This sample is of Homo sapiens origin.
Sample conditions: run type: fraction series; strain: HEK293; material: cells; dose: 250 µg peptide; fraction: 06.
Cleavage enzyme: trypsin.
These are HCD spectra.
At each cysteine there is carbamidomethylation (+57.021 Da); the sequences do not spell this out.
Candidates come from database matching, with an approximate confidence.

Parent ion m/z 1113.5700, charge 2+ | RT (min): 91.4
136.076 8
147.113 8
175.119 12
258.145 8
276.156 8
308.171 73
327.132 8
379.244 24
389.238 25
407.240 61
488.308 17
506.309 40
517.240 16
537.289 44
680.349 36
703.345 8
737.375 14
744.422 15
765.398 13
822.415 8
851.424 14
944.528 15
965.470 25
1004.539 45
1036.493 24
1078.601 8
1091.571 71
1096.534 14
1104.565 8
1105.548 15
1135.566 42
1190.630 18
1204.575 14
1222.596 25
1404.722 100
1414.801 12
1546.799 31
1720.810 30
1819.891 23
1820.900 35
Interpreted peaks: 136.076 is immonium Y | 147.113 is y1 | 258.145 is y2-H2O | 276.156 is y2 | 389.238 is y3 | 488.308 is y4 | 517.240 is int. PYQQ | 680.349 is b6 | 737.375 is b7 | 744.422 is y6 | 851.424 is b8 | 965.470 is b9 | 1004.539 is y8 | 1036.493 is b10 | 1091.571 is y9 | 1104.565 is prec-H2O++ | 1135.566 is b11 | 1190.630 is y10 | 1204.575 is b12-H2O | 1222.596 is b12 | 1546.799 is y14 | 1720.810 is b16-H2O | 1819.891 is b17-H2O | 1820.900 is b17-H2O isotope
Candidate peptides:
1. (carb)-LGHVVMGNNAVSPYQQVIEK (0.99)
Modified residues: carbamylation on the N-terminus
Elemental formula: C97H156N28O30S
Explained intensity: 55%
Protein: Eukaryotic translation initiation factor 3 subunit E (EIF3E, P60228)
Residues: 388-407
Protein's organism: Homo sapiens
Observed mass: 2225.125 Da